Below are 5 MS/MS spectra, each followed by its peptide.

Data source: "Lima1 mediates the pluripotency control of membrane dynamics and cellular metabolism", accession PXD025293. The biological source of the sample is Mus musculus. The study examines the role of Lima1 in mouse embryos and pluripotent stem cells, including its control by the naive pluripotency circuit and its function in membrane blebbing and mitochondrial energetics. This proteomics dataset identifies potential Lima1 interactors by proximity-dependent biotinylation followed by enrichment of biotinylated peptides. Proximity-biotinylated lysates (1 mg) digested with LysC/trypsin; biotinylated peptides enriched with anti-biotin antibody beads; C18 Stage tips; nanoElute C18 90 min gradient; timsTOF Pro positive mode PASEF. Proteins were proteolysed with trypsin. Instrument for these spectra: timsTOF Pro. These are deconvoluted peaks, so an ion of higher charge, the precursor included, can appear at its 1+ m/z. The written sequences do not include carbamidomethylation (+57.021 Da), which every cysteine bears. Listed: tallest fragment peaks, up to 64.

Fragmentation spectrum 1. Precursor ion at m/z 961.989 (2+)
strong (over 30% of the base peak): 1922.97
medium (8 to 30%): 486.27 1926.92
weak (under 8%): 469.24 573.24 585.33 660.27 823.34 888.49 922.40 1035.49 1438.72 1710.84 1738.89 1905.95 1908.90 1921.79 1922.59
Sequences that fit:
- ANSYHSYVIGFVVPNQK [very likely]
Monoisotopic mass: 1921.9686 Da; Matched intensity: 84%; Bond coverage: 7 of 16; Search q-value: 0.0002; Protein: Fatty acid CoA ligase Acsl3 (Acsl3, Q9CZW4); Location: 614-630; Measured neutral mass: 1921.963 Da
Assigned peaks: 1922.97 -> precursor; 486.27 -> y4; 585.33 -> y5; 573.24 -> b5; 660.27 -> b6; 888.49 -> y8; 1035.49 -> b9; 922.40 -> b8; 823.34 -> b7; 469.24 -> y4-NH3

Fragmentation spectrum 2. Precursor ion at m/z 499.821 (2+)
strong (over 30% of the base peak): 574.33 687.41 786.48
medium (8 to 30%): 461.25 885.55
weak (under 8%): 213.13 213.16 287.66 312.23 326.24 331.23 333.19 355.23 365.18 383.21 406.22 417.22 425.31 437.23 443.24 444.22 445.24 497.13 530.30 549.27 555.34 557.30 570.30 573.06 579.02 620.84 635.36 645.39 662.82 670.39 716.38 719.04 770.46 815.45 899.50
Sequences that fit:
- LVVLLQGTR [near certain]
Monoisotopic mass: 997.6284 Da; Matched intensity: 84%; Bond coverage: 6 of 8; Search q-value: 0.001; Measured neutral mass: 997.627 Da
Assigned peaks: 786.48 -> y7; 687.41 -> y6; 574.33 -> y5; 461.25 -> y4; 885.55 -> y8; 444.22 -> y4-NH3; 557.30 -> y5-NH3; 333.19 -> y3; 213.16 -> b2; 312.23 -> b3; 326.24 -> VLL internal; 425.31 -> b4; 670.39 -> y6-NH3; 355.23 -> LLQ internal; 443.24 -> y4-H2O; 287.66 -> y5^2

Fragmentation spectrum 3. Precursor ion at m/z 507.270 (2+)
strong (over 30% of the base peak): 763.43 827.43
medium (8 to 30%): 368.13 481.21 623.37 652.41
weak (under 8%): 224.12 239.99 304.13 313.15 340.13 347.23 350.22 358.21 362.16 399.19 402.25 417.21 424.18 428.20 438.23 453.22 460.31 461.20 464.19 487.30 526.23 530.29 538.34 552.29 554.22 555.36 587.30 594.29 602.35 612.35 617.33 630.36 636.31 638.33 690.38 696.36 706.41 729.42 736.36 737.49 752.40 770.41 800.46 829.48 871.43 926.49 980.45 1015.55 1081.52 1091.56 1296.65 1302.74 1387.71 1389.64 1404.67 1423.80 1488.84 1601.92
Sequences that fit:
- SVGM(ox)YLISK [near certain]
Monoisotopic mass: 1012.5263 Da; Matched intensity: 62%; Bond coverage: 6 of 8; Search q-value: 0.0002; Protein: Asparagine synthetase [glutamine-hydrolyzing] (Asns, Q61024); Location: 342-350; Measured neutral mass: 1012.525 Da
Assigned peaks: 827.43 -> y7; 763.43 -> y7-CH4SO; 623.37 -> y5; 368.13 -> GM(ox)Y internal; 481.21 -> GM(ox)YL internal; 926.49 -> y8; 706.41 -> y6-CH4SO; 347.23 -> y3; 770.41 -> y6; 460.31 -> y4; 752.40 -> y6-H2O; 554.22 -> b5; 526.23 -> a5

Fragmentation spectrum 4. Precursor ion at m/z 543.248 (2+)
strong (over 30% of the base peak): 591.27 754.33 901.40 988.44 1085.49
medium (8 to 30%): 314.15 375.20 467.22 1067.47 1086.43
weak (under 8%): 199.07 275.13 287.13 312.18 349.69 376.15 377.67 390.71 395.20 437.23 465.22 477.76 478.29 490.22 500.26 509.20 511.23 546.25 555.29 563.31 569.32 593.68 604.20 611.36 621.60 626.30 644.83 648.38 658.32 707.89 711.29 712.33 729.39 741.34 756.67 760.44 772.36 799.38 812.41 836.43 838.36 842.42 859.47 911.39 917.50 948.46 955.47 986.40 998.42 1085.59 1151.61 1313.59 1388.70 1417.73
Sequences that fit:
- PSFYTDAER [near certain]
Monoisotopic mass: 1084.4825 Da; Matched intensity: 51%; Bond coverage: 7 of 8; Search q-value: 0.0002; Protein: Heat shock 70 kDa protein 4 (Hspa4, Q61316); Location: 145-153; Measured neutral mass: 1084.481 Da
Assigned peaks: 988.44 -> y8; 754.33 -> y6; 901.40 -> y7; 591.27 -> y5; 375.20 -> y3; 314.15 -> b3-H2O; 490.22 -> y4; 377.67 -> y6^2; 287.13 -> y2-NH3; 911.39 -> b8; 711.29 -> b6

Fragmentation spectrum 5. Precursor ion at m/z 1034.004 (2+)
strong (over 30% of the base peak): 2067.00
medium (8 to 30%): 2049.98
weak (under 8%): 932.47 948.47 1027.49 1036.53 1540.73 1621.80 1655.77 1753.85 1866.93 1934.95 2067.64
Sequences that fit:
- EAIVNSCVFVHQTLHQAN [very likely]
Monoisotopic mass: 2066.0004 Da; Matched intensity: 83%; Bond coverage: 6 of 17; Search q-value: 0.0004; Protein: Cytoplasmic dynein 1 heavy chain 1 (Dync1h1, Q9JHU4); Location: 3139-3156; Measured neutral mass: 2065.993 Da
Assigned peaks: 2067.00 -> precursor; 1934.95 -> b17; 948.47 -> y8; 1753.85 -> y15; 1866.93 -> y16; 1540.73 -> y13; 932.47 -> b16^2